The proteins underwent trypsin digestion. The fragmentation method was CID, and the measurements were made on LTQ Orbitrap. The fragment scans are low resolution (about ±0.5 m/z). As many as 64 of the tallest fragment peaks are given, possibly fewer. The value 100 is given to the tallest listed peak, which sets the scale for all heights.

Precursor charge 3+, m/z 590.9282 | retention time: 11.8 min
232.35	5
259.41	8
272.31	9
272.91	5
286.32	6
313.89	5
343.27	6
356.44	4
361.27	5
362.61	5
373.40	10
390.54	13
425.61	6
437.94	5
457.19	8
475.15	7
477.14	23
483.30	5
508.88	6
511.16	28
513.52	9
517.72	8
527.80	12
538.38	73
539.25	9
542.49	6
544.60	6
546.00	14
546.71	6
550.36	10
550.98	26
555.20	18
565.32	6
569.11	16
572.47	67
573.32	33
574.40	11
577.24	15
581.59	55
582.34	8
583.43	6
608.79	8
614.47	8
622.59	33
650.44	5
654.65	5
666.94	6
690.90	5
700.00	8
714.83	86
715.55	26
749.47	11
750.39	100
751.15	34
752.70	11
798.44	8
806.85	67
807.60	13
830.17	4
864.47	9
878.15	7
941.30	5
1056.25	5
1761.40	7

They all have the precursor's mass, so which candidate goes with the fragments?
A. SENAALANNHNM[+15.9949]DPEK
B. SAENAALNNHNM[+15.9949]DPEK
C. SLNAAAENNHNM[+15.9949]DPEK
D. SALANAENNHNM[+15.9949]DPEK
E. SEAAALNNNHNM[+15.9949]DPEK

D fits best. Series b and y, matched ions: 4 for A, 7 for B, 7 for C, 12 for D and 5 for E.

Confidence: confident, 99%
Ions assigned: y13++ (750.39) | y12++ (714.83) | y14+++ (538.38) | y14++ (806.85) | y10++ (622.59) | y12+++ (477.14) | b11++ (569.11) | y6+ (749.47) | y3+ (373.40) | b3+ (272.31) | b13++ (700.00) | b5+ (457.19) | b4+ (343.27) | b13-H2O++ (690.90) | y3-NH3+ (356.44)